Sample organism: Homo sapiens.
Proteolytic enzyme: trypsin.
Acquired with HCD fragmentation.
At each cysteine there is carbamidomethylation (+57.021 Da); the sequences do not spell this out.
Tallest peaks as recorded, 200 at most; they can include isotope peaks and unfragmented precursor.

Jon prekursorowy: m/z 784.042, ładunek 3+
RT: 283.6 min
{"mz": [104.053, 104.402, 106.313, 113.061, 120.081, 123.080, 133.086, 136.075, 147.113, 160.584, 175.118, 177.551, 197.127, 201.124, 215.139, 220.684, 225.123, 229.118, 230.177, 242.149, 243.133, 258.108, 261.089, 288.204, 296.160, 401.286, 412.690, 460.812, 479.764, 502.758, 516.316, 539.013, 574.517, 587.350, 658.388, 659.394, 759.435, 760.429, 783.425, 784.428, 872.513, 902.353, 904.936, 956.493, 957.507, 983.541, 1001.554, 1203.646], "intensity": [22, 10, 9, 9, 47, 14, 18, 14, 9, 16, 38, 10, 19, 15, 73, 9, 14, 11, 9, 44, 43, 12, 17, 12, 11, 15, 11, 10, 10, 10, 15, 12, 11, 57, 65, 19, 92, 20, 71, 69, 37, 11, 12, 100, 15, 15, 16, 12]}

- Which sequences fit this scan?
  ELAACENMLDAMELTAADLLR - 99%

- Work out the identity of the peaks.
  175.12 y1 +R, 288.20 y2 +L, 401.29 y3 +L, 516.32 y4 +D, 587.35 y5 +A, 658.39 y6 +A, 759.44 y7 +T, 872.51 y8 +L, 1001.55 y9 +E, 1203.65 y11 +AM, 243.13 b2 +EL, 983.54 y9-H2O, 225.12 b2-H2O, 296.16 b3-H2O, 215.14 a2, 201.12 int(LD-CO), 229.12 int(LD), 258.11 int(AAD), 261.09 int(ME), 104.05 Imm-M, 659.39 y6 iso1

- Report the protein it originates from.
  Spermidine/spermine N(1)-acetyltransferase-like protein 1 (SATL1, Q86VE3), residues 548 to 568.

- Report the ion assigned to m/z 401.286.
  m/z 401.286 represents y3, namely the last 3 residues (LLR), charge 1+.